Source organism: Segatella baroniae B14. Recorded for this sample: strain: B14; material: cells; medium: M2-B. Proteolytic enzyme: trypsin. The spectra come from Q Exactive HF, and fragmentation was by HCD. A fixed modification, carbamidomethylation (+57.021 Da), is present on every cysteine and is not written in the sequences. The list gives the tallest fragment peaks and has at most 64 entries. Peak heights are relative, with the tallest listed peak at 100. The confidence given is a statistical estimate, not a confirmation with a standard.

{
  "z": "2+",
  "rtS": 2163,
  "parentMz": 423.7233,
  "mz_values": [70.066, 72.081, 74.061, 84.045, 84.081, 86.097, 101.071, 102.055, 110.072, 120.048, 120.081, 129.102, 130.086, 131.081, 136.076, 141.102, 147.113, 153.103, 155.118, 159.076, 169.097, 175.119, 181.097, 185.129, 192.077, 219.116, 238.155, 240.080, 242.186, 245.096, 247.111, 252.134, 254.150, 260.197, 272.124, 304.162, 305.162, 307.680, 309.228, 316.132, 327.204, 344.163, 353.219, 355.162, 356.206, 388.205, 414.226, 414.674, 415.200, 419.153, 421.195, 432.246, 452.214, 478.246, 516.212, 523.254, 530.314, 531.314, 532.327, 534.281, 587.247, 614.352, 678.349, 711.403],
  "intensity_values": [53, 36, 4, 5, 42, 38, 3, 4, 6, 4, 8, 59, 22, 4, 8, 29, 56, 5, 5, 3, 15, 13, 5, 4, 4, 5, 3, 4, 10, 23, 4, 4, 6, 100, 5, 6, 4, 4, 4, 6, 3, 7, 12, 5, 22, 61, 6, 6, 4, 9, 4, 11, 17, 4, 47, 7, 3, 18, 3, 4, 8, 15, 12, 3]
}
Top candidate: APM[Oxidation]VGDIK
Probability correct: 99%
Alternative assignments: none found
Modifications: oxidation on M3
Calculated mass: 845.4317 Da
Share of listed intensity explained: 79%
Cleavages seen: 6 of 7
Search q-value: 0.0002
From protein: Uncharacterized protein (PBR_0995, D8DXE7)
Position in protein: 55-62
Residues whose order the peaks leave open: G5-D6
Peaks accounted for: 70.066 (P immonium), 72.081 (V immonium), 84.081 (K-NH3 immonium), 86.097 (L/I immonium), 129.102 (y1-H2O), 130.086 (y1-NH3), 141.102 (a2), 147.113 (y1), 169.097 (b2), 219.116 (internal M[Oxidation]V-CO), 242.186 (y2-H2O), 245.096 (internal PM[Oxidation]), 247.111 (internal M[Oxidation]V), 252.134 (b3-CH4SO), 260.197 (y2), 272.124 (internal VGD), 316.132 (b3), 344.163 (internal PM[Oxidation]V), 356.206 (y7-CH4SO^2), 388.205 (y7^2), 415.200 (b4), 432.246 (y4), 516.212 (internal PM[Oxidation]VGD), 523.254 (b6-CH4SO), 531.314 (y5), 587.247 (b6), 614.352 (y6-CH4SO), 678.349 (y6), 711.403 (y7-CH4SO)